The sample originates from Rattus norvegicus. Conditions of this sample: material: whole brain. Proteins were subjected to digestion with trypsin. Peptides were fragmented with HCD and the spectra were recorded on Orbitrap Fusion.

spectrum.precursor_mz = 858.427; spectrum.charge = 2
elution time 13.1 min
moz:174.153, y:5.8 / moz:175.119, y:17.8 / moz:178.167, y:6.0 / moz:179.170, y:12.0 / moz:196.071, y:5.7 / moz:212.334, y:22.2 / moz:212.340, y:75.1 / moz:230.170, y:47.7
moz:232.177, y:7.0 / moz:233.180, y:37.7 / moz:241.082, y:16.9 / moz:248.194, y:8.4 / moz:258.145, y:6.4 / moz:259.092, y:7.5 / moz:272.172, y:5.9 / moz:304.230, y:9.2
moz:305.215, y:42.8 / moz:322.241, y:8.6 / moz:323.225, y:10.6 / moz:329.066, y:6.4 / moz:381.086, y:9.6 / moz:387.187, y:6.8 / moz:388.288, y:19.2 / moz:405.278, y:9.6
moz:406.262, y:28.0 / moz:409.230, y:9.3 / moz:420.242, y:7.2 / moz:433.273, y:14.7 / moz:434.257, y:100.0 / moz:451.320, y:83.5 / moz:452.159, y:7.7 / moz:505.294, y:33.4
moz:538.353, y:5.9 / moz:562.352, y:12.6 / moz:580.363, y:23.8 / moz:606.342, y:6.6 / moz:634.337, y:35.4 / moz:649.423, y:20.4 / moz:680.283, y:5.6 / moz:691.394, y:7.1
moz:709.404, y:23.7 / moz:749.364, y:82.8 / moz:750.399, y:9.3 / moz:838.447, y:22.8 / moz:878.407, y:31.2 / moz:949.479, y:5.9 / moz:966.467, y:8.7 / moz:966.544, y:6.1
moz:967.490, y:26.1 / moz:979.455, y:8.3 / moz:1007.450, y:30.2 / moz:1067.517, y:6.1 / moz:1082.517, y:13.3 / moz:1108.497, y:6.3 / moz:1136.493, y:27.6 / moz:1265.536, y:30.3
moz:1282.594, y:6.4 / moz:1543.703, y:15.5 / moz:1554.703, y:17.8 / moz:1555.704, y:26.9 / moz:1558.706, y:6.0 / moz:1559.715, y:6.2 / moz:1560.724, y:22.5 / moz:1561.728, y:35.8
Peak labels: 434.257: b1 | 451.320: y1 | 749.364: b4 | 305.215: tag ion | 634.337: b3 | 505.294: b2 | 878.407: b5 | 1265.536: b8 | 1007.450: b6 | 406.262: a1 | 1136.493: b7 | 967.490: y5 | 580.363: y2 | 709.404: y3 | 838.447: y4 | 241.082: internal-EE-H2O | 1082.517: y6 | 562.352: y2-H2O | 979.455: a6 | 259.092: internal-EE | 691.394: y3-H2O | 606.342: a3 | 1282.594: y8 | 1108.497: a7 | 949.479: y5-H2O
Best hit: [+304.2071]-EAEDEEEEK[+304.2071]
Confidence in the match: near certain, 99%
Calculated monoisotopic mass: 1714.8394 Da
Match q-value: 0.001
From protein: Translational activator of cytochrome c oxidase 1 (Taco1, B2RYT9)
Stretches of unproven order: none
Probably co-isolated: [+304.2071]-QSTESETPTK[+304.2071] [z=2] - 649.423: y3 | 750.399: b4 | 966.467: b6 | 966.544: y6 | 1067.517: b7